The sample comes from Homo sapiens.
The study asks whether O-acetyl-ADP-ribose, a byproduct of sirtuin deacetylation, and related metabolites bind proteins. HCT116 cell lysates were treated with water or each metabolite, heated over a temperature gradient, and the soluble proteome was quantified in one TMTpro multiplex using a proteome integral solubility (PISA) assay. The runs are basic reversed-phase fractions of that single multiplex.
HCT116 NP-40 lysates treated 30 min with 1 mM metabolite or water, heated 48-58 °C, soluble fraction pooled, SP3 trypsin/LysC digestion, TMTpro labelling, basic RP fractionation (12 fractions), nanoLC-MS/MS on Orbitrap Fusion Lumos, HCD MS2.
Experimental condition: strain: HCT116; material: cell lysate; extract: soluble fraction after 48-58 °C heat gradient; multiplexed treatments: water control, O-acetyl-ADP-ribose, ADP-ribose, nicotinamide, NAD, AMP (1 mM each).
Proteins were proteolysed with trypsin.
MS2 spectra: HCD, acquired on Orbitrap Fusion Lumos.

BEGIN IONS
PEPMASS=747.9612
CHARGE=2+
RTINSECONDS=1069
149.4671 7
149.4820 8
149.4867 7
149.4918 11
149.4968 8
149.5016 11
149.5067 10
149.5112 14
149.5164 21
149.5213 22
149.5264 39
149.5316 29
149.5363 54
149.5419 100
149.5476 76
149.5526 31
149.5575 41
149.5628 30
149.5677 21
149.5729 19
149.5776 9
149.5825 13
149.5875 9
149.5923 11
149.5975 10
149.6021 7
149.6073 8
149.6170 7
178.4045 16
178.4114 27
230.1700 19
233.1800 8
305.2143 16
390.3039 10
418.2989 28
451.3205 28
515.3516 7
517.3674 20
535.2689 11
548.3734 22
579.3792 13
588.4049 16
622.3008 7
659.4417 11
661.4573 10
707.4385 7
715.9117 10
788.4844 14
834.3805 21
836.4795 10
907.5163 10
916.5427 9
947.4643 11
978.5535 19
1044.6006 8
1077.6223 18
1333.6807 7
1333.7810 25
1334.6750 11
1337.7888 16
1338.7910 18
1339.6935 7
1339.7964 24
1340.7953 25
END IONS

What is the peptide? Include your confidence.
* (+304.21)-LVAAEQQK(+304.21): very strong, 99%

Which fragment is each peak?
- 305.2143: intact tag
- 390.3039: a1
- 418.2989: b1
- 451.3205: y1
- 517.3674: b2
- 579.3792: y2
- 588.4049: b3
- 659.4417: b4
- 707.4385: y3
- 788.4844: b5
- 836.4795: y4
- 907.5163: y5
- 916.5427: b6
- 978.5535: y6
- 1044.6006: b7
- 1077.6223: y7

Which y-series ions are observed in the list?
y1, y2, y3, y4, y5, y6 and y7.